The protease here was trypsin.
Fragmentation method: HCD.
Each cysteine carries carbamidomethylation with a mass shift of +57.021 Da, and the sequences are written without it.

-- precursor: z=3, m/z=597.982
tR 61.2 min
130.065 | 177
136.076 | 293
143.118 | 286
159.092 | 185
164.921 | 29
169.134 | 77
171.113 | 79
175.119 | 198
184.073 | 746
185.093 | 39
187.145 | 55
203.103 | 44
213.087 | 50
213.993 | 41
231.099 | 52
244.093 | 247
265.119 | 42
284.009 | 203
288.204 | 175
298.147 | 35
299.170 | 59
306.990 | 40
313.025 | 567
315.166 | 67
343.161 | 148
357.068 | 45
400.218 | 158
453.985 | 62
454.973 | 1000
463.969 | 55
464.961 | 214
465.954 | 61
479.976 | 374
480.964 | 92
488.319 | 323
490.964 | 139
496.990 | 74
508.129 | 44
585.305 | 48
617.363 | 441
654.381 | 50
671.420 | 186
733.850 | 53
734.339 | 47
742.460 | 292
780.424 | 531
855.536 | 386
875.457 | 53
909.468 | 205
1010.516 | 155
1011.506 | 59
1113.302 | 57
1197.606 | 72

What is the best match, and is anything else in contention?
{"GLQTPVWTEYESILR": "99%"}

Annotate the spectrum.
y6 780.424, y5 617.363, y4 488.319, Y immonium 136.076, a2 143.118, y7 909.468, y1 175.119, W immonium 159.092, y2 288.204, b4 400.218, y8 1010.516, b2 171.113, b3 299.170

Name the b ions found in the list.
b2, b3 and b4.

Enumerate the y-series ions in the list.
y1, y2, y4, y5, y6, y7 and y8.

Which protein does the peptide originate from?
Fucose mutarotase (FUOM, A2VDF0), residues 89 to 103.

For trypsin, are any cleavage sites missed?
The peptide contains none.